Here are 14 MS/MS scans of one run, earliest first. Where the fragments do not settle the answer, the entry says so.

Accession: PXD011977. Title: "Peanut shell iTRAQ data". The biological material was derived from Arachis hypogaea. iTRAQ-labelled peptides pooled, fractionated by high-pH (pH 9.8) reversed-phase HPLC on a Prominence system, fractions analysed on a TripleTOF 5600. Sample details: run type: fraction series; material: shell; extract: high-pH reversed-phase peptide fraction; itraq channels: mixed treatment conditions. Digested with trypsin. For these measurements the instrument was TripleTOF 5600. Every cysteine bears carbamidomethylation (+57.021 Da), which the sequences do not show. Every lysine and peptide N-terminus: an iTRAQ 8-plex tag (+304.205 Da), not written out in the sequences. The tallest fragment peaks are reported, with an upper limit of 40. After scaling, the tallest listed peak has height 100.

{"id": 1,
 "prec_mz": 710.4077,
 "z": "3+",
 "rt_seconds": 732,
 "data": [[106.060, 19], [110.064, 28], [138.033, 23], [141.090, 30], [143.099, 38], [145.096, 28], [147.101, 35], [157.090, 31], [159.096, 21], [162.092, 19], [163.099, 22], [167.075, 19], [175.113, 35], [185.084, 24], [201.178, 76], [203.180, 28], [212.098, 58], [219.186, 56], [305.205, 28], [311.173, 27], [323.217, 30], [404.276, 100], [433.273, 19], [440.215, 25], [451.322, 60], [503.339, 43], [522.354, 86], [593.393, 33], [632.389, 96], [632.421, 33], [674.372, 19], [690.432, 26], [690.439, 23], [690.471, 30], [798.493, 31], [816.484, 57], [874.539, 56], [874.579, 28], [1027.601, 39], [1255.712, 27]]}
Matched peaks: 311.173: internal PNV, 404.276: b1+, 440.215: internal PNVE, 451.322: y1+, 522.354: y2+, 593.393: y3+, 632.389: b3+, 690.439: y4+, 816.484: b5+, 874.539: y6+
Proposed peptides:
1. VVEPSPNVEPSPAAK: 99%
Monoisotopic mass: 2128.1989 Da; Mass error: +1.1 ppm; Protein match: allene-oxide cyclase (Ahy_B05g076496, A0A444Z3D7); Position in protein: 183-197

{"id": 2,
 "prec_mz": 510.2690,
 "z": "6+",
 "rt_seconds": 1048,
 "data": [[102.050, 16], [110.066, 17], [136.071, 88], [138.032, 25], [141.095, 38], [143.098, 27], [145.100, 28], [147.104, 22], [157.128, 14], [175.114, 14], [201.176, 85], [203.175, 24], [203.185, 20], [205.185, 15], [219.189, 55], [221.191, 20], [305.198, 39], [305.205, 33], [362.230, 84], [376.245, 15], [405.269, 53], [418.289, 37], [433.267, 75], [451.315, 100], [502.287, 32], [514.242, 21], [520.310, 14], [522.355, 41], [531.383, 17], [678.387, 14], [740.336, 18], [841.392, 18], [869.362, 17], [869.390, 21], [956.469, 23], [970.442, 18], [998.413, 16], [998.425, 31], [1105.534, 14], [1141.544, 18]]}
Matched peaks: 362.230: b1+, 405.269: a2+, 433.267: b2+, 451.315: y1+, 502.287: b3-H2O+, 520.310: b3+, 522.355: y2+, 956.469: b7+, 1141.544: b9+
Proposed peptides:
1. GASTGYDNAVALPAGGRGDEEELAK: 90%
Monoisotopic mass: 3055.5672 Da; Mass error: +1.0 ppm

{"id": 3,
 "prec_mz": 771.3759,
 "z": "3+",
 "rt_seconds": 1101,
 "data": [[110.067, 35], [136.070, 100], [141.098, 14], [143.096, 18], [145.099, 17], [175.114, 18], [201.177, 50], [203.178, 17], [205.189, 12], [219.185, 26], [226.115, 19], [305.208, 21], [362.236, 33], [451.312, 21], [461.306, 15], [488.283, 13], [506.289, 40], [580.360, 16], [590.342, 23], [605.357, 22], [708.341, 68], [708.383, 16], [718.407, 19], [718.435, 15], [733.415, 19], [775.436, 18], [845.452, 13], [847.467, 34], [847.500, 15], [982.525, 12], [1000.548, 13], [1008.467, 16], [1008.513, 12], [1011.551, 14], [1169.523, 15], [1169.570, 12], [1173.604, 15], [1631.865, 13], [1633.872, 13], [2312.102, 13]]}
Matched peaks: 362.236: b1+, 488.283: b3-H2O+, 506.289: b3+, 605.357: b4+, 708.341: y7+, 733.415: b5+, 847.467: b6+, 1008.467: y9+, 1173.604: b8+, 2312.102: precursor+
Proposed peptides:
1. GGSVQNYYMYHGGTNFGR: 90%
Monoisotopic mass: 2311.0747 Da; Mass error: +13.5 ppm

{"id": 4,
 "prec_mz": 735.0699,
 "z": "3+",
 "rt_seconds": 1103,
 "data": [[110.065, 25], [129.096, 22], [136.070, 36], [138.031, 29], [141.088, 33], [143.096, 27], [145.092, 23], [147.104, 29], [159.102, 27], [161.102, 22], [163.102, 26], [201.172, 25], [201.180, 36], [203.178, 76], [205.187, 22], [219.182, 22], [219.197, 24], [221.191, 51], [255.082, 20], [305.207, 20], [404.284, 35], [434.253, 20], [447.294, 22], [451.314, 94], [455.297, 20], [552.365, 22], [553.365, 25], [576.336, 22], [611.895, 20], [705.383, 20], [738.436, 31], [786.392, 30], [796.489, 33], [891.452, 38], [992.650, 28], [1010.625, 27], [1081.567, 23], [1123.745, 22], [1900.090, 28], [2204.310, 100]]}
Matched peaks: 434.253: b1+, 451.314: y1+, 576.336: b3+, 705.383: b4+, 891.452: b6+
Proposed peptides:
1. EAAEEGLISSSQM[Oxidation]VK: 90%
Monoisotopic mass: 2202.1663 Da; Mass error: +9.8 ppm

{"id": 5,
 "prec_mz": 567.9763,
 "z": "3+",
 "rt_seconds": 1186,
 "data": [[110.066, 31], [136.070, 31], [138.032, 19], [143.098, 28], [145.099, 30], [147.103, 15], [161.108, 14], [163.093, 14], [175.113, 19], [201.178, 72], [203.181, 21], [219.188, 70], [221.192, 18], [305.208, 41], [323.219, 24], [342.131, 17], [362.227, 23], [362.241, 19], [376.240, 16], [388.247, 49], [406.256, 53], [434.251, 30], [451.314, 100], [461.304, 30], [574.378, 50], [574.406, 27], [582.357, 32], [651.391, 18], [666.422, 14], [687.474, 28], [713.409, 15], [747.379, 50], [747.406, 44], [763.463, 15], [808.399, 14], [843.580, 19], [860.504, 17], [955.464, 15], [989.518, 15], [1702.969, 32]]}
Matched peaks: 342.131: internal PED, 406.256: b1+, 451.314: y1+, 582.357: y2+, 713.409: y3+, 747.379: b4+, 989.518: b6+
Proposed peptides:
1. TPEDLEMMK: 99%
Monoisotopic mass: 1700.8939 Da; Mass error: +7.8 ppm; Protein match: Pyruvate, phosphate dikinase (Ahy_B01g055796, A0A445AX60); Position in protein: 319-327

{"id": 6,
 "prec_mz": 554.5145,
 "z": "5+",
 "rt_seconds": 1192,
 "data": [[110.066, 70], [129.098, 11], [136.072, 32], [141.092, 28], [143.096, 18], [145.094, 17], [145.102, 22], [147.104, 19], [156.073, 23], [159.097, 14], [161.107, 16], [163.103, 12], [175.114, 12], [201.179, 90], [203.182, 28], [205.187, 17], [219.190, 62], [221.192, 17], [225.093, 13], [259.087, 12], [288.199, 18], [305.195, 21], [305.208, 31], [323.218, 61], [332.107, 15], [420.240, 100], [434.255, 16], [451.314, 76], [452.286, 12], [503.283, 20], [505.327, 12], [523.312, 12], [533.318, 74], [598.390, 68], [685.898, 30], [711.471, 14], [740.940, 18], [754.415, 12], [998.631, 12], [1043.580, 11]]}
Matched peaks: 332.107: internal SDE, 420.240: b1+, 451.314: y1+, 505.327: a2+, 533.318: b2+, 998.631: y3+
Proposed peptides:
1. DILSDELAQPNGNVDKK: 50%
2. DFSILPCCSIDLAFILFK as its M+1 isotope: 15%
3. another sequence or form: 35%
Different peptides fit this precursor.

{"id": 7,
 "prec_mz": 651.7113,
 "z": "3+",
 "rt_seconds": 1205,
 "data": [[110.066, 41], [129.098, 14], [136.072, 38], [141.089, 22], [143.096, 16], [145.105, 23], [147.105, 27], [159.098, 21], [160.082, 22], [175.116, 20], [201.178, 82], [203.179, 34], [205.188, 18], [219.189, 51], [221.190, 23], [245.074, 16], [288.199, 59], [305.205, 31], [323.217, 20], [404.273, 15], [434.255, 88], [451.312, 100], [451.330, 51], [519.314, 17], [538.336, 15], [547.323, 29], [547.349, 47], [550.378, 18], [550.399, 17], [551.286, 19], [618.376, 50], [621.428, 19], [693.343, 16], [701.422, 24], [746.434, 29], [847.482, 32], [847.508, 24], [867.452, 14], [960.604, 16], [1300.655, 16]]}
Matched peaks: 434.255: b1+, 451.312: y1+, 547.349: b2+, 550.378: y2+, 618.376: b3+, 621.428: y3+, 701.422: b4-H2O+, 847.482: b5+
Proposed peptides:
1. ELATQIQDEAVK: 99%
Monoisotopic mass: 1952.1040 Da; Mass error: +4.1 ppm

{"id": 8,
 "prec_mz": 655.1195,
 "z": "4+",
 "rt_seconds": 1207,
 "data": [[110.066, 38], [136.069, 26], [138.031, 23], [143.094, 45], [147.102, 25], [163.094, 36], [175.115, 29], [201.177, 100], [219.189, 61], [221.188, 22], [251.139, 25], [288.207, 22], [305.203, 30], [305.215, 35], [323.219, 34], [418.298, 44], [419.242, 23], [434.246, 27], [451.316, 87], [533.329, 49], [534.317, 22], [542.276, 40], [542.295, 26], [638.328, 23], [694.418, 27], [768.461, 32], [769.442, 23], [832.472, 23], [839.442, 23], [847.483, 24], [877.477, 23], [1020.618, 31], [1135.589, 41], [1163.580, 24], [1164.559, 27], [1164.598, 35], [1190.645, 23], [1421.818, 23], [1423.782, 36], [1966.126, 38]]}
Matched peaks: 305.215: tag ion, 418.298: b1+, 533.329: b2+, 542.276: y4+, 638.328: y5-NH3+, 832.472: b13++
Proposed peptides:
1. IDPNQIPRPSPGSSVILHETR: 60%
2. another sequence or form: 40%

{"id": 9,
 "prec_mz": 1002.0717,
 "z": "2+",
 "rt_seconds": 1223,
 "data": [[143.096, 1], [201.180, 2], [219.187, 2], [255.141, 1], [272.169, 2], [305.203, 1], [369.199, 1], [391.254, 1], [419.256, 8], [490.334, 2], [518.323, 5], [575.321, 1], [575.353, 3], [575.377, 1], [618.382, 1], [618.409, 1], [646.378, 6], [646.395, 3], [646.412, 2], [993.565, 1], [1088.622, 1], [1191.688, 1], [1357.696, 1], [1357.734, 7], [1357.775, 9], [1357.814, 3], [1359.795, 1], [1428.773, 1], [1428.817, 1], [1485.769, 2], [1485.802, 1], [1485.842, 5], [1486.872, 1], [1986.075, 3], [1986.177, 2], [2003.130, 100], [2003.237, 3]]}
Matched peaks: 255.141: y2-NH3+, 272.169: y2+, 391.254: a1+, 419.256: b1+, 490.334: a2+, 518.323: b2+, 575.353: b3+, 646.378: b4+, 1191.688: b9+, 1357.734: y12+, 1428.773: y13+, 1485.769: y14+
Proposed peptides:
1. NVGAPATYIAQVQNPR: 90%
Monoisotopic mass: 2002.0903 Da; Mass error: +19.2 ppm

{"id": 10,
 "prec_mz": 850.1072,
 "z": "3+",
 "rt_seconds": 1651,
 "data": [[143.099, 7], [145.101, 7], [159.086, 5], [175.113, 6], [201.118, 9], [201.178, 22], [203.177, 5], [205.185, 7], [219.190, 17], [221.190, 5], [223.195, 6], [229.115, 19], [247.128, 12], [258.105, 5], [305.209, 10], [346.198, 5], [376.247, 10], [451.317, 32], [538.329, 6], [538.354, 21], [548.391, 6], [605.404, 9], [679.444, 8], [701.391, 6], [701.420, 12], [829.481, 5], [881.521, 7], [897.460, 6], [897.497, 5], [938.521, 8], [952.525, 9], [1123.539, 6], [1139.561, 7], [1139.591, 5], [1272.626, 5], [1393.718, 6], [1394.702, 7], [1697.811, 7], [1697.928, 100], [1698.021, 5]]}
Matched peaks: 376.247: b1+, 451.317: y1+, 897.460: b6+, 952.525: y6+, 1139.561: b8+
Proposed peptides:
1. ASASFENQLSQEASDVEK: 90%
Monoisotopic mass: 2547.2914 Da; Mass error: +3.3 ppm; Protein match: NADPH-protochlorophyllide oxidoreductase (Ahy_A08g040226, A0A445BZ81); Position in protein: 367-384

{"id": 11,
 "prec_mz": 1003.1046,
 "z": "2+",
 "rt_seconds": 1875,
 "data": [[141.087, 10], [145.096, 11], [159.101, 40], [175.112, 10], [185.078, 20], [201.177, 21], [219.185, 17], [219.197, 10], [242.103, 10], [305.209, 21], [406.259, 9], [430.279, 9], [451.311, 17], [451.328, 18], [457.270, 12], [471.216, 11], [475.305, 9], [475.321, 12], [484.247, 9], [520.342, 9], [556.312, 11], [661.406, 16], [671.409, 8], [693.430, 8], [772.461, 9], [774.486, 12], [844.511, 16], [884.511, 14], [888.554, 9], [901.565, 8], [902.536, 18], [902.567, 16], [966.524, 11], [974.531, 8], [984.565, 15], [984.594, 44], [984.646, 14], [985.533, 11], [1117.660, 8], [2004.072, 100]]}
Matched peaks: 475.321: b2+, 661.406: b3+, 774.486: b4+, 984.565: b6-H2O+, 1117.660: y7+
Proposed peptides:
1. GLWLNNNPVLEK: 90%
Monoisotopic mass: 2004.1618 Da; Mass error: +16.4 ppm

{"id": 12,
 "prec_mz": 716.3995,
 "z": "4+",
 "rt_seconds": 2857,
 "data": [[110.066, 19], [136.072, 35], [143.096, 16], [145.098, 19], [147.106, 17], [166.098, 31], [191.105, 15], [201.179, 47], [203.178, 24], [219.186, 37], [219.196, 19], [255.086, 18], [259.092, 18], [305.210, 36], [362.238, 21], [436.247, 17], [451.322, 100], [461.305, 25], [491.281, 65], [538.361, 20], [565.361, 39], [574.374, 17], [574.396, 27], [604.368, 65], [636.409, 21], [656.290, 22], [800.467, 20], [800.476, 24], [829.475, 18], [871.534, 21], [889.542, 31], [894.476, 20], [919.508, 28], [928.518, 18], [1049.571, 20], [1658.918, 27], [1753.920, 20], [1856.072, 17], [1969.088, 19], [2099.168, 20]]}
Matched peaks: 362.238: b1+, 451.322: y1+, 491.281: b2+, 565.361: y2+, 604.368: b3+, 636.409: y3+, 871.534: b6-H2O+, 889.542: b6+, 919.508: b15-H2O++, 928.518: b15++, 1049.571: b17++, 1969.088: b16+
Proposed peptides:
1. GEILTALAQFGHDPTLEEANK: 90%
Monoisotopic mass: 2861.5384 Da; Mass error: +10.6 ppm; Protein match: Aminopeptidase (Ahy_A08g038721, A0A445BU74); Position in protein: 663-683

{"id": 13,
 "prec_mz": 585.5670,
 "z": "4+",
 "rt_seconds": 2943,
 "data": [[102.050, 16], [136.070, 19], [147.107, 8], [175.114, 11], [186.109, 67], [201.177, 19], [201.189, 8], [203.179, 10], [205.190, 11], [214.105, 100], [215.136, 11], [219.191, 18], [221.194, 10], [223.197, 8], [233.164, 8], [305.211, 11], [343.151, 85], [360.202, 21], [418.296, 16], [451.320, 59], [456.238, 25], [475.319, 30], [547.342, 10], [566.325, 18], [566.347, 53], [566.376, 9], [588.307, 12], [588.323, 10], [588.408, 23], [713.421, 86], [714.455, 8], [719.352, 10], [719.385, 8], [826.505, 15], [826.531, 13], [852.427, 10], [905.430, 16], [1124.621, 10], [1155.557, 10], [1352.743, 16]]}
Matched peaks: 305.211: tag ion, 360.202: y3+, 418.296: b1+, 475.319: b2+, 588.307: y5+, 588.408: b3+, 719.352: y6+, 905.430: y8+
Proposed peptides:
1. LGLPDTGLISYGEMLDQGR: 90%
Monoisotopic mass: 2338.2146 Da; Mass error: +10.4 ppm; Protein match: Uncharacterized protein (Ahy_A04g017068, A0A445D9V5); Position in protein: 135-153

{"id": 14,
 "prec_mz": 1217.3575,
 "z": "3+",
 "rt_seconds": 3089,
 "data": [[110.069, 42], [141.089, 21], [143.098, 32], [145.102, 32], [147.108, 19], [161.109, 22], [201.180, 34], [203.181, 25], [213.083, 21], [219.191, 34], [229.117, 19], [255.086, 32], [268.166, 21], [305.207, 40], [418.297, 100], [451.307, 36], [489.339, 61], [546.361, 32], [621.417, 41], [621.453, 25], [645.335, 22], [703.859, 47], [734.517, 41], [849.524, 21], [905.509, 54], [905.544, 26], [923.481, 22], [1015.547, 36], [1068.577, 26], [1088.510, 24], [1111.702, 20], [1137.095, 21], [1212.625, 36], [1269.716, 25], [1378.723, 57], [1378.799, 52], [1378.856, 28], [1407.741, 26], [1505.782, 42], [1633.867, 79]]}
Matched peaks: 110.069: imm. H, 268.166: internal PGL, 418.297: b1+, 489.339: b2+, 546.361: b3+, 621.417: y3+, 703.859: b11++, 734.517: y4+, 849.524: y5+, 905.509: b6+, 923.481: b15++, 1068.577: b7+, 1212.625: b9+, 1378.799: y10+, 1505.782: b12+, 1633.867: b13+
Proposed peptides:
1. LAGPFDYGSGHVQPDLAIEPGLVYDIGLK: 90%
Monoisotopic mass: 3648.9653 Da; Mass error: +23.4 ppm; Protein match: non-specific serine/threonine protein kinase (Ahy_B04g073476, A0A444ZQI3); Position in protein: 1611-1639